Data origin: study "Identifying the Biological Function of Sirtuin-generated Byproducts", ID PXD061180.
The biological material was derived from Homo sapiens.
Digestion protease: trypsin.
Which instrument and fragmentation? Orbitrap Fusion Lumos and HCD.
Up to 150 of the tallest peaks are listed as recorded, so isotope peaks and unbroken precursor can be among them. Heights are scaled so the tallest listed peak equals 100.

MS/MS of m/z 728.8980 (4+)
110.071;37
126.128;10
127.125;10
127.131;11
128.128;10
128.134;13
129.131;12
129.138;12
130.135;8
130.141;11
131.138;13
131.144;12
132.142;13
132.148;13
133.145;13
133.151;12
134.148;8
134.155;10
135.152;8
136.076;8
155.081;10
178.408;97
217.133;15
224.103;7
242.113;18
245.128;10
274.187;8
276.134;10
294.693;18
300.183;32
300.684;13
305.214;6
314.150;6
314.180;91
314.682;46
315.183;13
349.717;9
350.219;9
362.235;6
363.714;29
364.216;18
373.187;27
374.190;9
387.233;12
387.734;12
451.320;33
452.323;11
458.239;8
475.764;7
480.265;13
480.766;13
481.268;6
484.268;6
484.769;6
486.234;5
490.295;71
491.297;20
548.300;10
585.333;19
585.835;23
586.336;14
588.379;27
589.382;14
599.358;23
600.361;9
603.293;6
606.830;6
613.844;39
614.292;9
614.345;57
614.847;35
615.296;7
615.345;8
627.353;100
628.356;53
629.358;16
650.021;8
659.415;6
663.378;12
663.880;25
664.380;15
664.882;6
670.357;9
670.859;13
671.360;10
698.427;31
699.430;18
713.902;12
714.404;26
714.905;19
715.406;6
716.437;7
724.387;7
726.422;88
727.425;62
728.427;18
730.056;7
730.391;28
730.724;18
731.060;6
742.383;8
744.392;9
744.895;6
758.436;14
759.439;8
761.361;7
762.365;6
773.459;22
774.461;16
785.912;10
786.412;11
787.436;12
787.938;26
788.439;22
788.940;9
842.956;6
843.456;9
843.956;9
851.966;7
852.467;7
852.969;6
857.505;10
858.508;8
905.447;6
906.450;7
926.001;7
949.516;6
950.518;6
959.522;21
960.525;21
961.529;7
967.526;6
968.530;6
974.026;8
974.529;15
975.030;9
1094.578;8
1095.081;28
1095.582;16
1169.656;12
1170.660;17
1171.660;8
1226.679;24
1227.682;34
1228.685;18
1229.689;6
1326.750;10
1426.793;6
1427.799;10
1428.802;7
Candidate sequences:
1) [TMTpro]-GQHVPGSPFQFTVGPLGEGGAHK[TMTpro] (prob. 0.99)
Modifications: a TMTpro tag on the N-terminus and a TMTpro tag on K23; Elemental formula: C120[13C]14H204N32[15N]4O36; Monoisotopic mass: 2911.5590 Da; Intensity explained: 72%; Bond coverage: 16 of 22
Ions assigned: 451.320 -> y1, 588.379 -> y2, 294.693 -> y2++, 659.415 -> y3, 716.437 -> y4, 773.459 -> y5, 387.233 -> y5++, 959.522 -> y7, 480.265 -> y7++, 1169.656 -> y9, 585.333 -> y9++, 1226.679 -> y10, 613.844 -> y10++, 663.378 -> y11++, 1426.793 -> y12, 713.902 -> y12++, 787.436 -> y13++, 362.235 -> b1, 490.295 -> b2, 627.353 -> b3, 314.180 -> b3++, 726.422 -> b4, 363.714 -> b4++, 967.526 -> b7, 484.268 -> b7++, 670.357 -> b10++, 698.427 -> y4-H2O, 842.956 -> y14-NH3++, 949.516 -> b7-H2O, 968.530 -> b16-H2O++, 599.358 -> a3, 724.387 -> parent-H2O++++, 155.081 -> int(PG), 217.133 -> int(PF-CO), 224.103 -> int(PGS-H2O), 242.113 -> int(PGS), 245.128 -> int(PF), 276.134 -> int(FQ), 373.187 -> int(PFQ), 486.234 -> int(PGSPF), 614.292 -> int(PGSPFQ), 110.071 -> immonium H, 305.214 -> cleaved tag, 126.128 -> reporter, 127.125 -> reporter, 127.131 -> reporter, 128.128 -> reporter, 128.134 -> reporter, 129.131 -> reporter, 129.138 -> reporter, 130.135 -> reporter, 130.141 -> reporter, 131.138 -> reporter, 131.144 -> reporter, 132.142 -> reporter, 132.148 -> reporter, 133.145 -> reporter, 133.151 -> reporter, 134.148 -> reporter, 134.155 -> reporter, 135.152 -> reporter, 314.682 -> b3++ isotope, 315.183 -> b3++ 2nd isotope, 364.216 -> b4++ isotope, 374.190 -> int(PFQ) isotope, 452.323 -> y1 isotope, 480.766 -> y7++ isotope, 481.268 -> y7++ 2nd isotope, 484.769 -> b7++ isotope, 491.297 -> b2 isotope, 585.835 -> y9++ isotope, 586.336 -> y9++ 2nd isotope, 589.382 -> y2 isotope, 600.361 -> a3 isotope, 614.345 -> y10++ isotope, 614.847 -> y10++ 2nd isotope, 615.296 -> int(PGSPFQ) isotope, 615.345 -> y10++ 3rd isotope, 628.356 -> b3 isotope, 629.358 -> b3 2nd isotope, 670.859 -> b10++ isotope, 671.360 -> b10++ 2nd isotope, 699.430 -> y4-H2O isotope, 727.425 -> b4 isotope, 728.427 -> b4 2nd isotope, 774.461 -> y5 isotope, 843.456 -> y14-NH3++ isotope, 843.956 -> y14-NH3++ 2nd isotope, 950.518 -> b7-H2O isotope, 960.525 -> y7 isotope, 961.529 -> y7 2nd isotope, 1227.682 -> y10 isotope, 1228.685 -> y10 2nd isotope, 1229.689 -> y10 3rd isotope, 1427.799 -> y12 isotope, 1428.802 -> y12 2nd isotope